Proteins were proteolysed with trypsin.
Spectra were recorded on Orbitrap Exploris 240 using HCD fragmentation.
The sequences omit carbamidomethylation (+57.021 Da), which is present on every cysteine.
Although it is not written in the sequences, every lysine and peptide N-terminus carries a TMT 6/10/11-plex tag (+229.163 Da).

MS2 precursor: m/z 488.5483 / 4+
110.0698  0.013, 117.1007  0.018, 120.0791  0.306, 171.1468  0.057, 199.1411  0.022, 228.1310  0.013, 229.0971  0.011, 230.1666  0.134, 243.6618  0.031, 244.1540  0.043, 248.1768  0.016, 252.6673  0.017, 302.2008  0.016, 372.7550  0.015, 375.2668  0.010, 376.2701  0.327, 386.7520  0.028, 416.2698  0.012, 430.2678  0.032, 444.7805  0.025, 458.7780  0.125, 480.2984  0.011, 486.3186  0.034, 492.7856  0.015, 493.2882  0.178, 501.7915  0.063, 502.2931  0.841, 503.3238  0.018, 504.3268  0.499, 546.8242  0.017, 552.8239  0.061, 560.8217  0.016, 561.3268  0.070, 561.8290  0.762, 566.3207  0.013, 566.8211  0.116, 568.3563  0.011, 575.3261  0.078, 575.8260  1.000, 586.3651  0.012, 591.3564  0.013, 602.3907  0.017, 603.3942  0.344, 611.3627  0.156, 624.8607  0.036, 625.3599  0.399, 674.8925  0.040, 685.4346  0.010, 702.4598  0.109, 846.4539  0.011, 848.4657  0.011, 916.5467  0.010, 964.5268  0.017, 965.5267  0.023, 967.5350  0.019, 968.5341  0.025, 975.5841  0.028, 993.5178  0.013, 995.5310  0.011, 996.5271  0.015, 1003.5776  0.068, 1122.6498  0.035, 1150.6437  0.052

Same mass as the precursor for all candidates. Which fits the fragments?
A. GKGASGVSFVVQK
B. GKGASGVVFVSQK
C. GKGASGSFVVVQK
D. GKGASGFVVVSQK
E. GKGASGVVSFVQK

Answer C: GKGASGSFVVVQK. b and y ions matched: 13 for A, 9 for B, 17 for C, 10 for D and 11 for E.

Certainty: 0.99
Assignments:
b8^2+: 575.83
b7^2+: 502.29
y2: 504.33
b9^2+: 625.36
y3: 603.39
y1: 376.27
imm F: 120.08
b7-H2O^2+: 493.29
cleaved tag: 230.17
b6^2+: 458.78
b8-H2O^2+: 566.82
y4: 702.46
b7: 1003.58
int. VV-CO: 171.15
b8: 1150.64
y2-NH3^2+: 244.15
b10^2+: 674.89
a8: 1122.65
y2-H2O: 486.32
b5^2+: 430.27
b4^2+: 386.75
a7: 975.58
int. VV: 199.14
y2^2+: 252.67
y8^2+: 546.82
y3^2+: 302.20
int. VQ: 228.13
y3-NH3: 586.37
b6: 916.55
y4-NH3: 685.43